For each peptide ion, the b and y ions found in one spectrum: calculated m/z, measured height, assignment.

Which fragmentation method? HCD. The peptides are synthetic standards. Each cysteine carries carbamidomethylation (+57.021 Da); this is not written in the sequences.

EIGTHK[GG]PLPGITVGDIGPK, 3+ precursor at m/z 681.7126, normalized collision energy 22
243.134[8] (b2)
244.166[2] (y2)
301.187[2] (y3)
393.721[5] (y8 2+)
414.271[16] (y4)
439.230[2] (b7 2+)
450.263[3] (y9 2+)
495.772[19] (b8 2+)
527.301[100] (y11 2+)
538.262[3] (b5)
544.298[8] (b9 2+)
572.809[8] (b10 2+)
586.320[33] (y6)
629.351[40] (b11 2+)
679.875[19] (b12 2+)
685.388[25] (y7)
729.409[11] (b13 2+)
753.438[4] (y14 2+)
780.400[8] (b6)
786.436[66] (y8)
815.433[8] (b15 2+)
821.967[4] (y15 2+)
901.002[25] (y17 2+)
956.541[20] (y10)
957.544[6] (y18 2+)
990.537[49] (b8)
1053.594[56] (y11)
1144.611[3] (b10)

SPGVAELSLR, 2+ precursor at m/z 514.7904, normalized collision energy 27
175.119[4] (y1)
185.092[26] (b2)
242.114[41] (b3)
288.203[2] (y2)
341.182[35] (b4)
344.703[2] (y6 2+)
375.235[11] (y3)
412.219[8] (b5)
422.748[1] (y8 2+)
471.274[98] (y9 2+)
488.319[18] (y4)
541.262[3] (b6)
617.362[26] (y5)
654.346[2] (b7)
688.399[100] (y6)
787.467[11] (y7)
844.489[41] (y8)
941.541[2] (y9)

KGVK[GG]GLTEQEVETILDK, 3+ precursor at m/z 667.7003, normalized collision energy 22
147.113[9] (y1)
262.140[17] (y2)
285.192[6] (b3)
349.221[3] (b6 2+)
359.703[3] (y6 2+)
375.224[18] (y3)
399.745[14] (b7 2+)
409.237[9] (y7 2+)
464.267[26] (b8 2+)
473.758[3] (y8 2+)
488.308[7] (y4)
527.330[13] (b4)
528.296[51] (b9 2+)
537.787[18] (y9 2+)
589.356[31] (y5)
592.817[100] (b10 2+)
602.309[6] (y10 2+)
642.351[49] (b11 2+)
652.833[11] (y11 2+)
697.436[26] (b6)
706.873[23] (b12 2+)
718.398[71] (y6)
737.885[8] (y13 2+)
757.396[15] (b13 2+)
798.483[26] (b7)
813.938[13] (b14 2+)
817.467[85] (y7)
858.954[7] (y14 2+)
870.481[14] (b15 2+)
927.526[31] (b8)
927.994[5] (b16 2+)
936.999[8] (y16 2+)
946.509[67] (y8)
1055.584[8] (b9)
1074.568[30] (y9)
1184.627[8] (b10)
1203.610[9] (y10)
1304.658[3] (y11)